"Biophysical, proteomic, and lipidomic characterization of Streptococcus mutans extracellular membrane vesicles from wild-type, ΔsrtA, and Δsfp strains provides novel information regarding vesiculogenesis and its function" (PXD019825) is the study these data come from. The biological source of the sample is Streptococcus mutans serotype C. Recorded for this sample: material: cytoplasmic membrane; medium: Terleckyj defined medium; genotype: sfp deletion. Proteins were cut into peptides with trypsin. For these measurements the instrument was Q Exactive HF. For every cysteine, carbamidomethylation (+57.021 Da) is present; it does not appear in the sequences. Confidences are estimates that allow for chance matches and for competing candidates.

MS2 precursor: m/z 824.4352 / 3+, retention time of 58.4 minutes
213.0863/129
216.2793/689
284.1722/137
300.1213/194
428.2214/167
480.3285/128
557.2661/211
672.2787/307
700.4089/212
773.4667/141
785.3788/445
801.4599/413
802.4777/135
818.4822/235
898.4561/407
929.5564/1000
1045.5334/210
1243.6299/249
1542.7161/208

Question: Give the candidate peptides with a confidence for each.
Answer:
1) RLPIGYTKPDSPTFIIDESGHK [confident, 99%]

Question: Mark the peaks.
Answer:
929.5564,b8
785.3788,y7
801.4599,b7
898.4561,y8
1243.6299,y11
700.4089,b6
557.2661,y5
1045.5334,y9
1542.7161,y14
428.2214,y4
773.4667,a7
284.1722,y2
213.0863,int PD
480.3285,b4